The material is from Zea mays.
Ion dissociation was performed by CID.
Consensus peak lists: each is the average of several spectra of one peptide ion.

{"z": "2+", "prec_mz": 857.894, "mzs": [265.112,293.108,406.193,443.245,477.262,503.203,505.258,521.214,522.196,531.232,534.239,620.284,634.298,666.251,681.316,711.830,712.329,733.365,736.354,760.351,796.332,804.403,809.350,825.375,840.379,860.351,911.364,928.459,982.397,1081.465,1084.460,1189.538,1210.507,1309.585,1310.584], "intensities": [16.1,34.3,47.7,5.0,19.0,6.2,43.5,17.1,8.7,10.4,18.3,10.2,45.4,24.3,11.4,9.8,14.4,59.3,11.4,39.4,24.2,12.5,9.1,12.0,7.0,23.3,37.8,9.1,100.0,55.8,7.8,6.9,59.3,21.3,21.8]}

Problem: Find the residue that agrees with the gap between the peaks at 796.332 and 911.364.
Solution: A difference of 115.032 is observed; it matches aspartate (D), residue mass 115.027.

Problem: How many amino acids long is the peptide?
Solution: Its length is 14 residues.

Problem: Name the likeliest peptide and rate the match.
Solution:
- YEIVEVADDFTEER (0.99)

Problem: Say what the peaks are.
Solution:
265.112 → a(2)
293.108 → b(2)
406.193 → b(3)
477.262 → a(4)
505.258 → b(4)
534.239 → y(4)
634.298 → b(5)
681.316 → y(5)
711.830 → y(12)++
712.329 → y(12)++ isotope
733.365 → b(6)
796.332 → y(6)
804.403 → b(7)
911.364 → y(7)
982.397 → y(8)
1081.465 → y(9)
1210.507 → y(10)
1309.585 → y(11)
1310.584 → y(11) isotope

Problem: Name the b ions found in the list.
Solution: b2, b3, b4, b5, b6 and b7.

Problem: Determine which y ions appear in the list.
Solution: y4, y5, y6, y7, y8, y9, y10, y11 and y12.

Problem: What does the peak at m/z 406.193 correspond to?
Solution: mz=406.193; ion=b(3); description=the first 3 residues (YEI), charge 1+

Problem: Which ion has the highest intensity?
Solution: m/z 982.397 is y(8): the last 8 residues (ADDFTEER), charge 1+.